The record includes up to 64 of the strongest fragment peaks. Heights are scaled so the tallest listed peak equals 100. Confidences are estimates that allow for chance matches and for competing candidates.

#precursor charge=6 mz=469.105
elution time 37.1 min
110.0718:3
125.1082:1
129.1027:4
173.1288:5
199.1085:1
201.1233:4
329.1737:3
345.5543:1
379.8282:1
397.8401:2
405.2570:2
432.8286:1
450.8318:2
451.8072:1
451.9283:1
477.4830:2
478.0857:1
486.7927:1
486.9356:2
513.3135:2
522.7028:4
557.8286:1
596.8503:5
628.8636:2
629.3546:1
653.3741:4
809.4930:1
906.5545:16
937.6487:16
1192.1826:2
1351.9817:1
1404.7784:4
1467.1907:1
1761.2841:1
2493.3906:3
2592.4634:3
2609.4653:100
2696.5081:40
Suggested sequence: LSPEHQKAQQRKESKKPPAKLQPR, good, 90%
Chemical formula: C122H209N41O35
Explained intensity: 73%
Bond coverage: 7 of 23
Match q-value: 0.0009
From protein: Appetite-regulating hormone (Ghrl, Q9EQX0)
Position in protein: 28-51
Taxon: Mus musculus
Neutral mass: 2808.586 Da
Order taken from the database: P3-E4, H5-K15, P18-K20, L21-R24
Explained peaks:
m/z 513.3135: y4
m/z 809.4930: y7
m/z 405.2570: y7++
m/z 906.5545: y8
m/z 345.5543: y9+++
m/z 1192.1826: y20++
m/z 2609.4653: y22
m/z 2696.5081: y23
m/z 201.1233: b2
m/z 2592.4634: y22-NH3
m/z 173.1288: a2
m/z 110.0718: immonium H

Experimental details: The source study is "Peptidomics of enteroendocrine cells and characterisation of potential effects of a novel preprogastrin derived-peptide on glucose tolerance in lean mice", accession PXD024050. The sample was sourced from Mus musculus. No digest: the peptides were measured without adding a protease. Instrument: Q Exactive.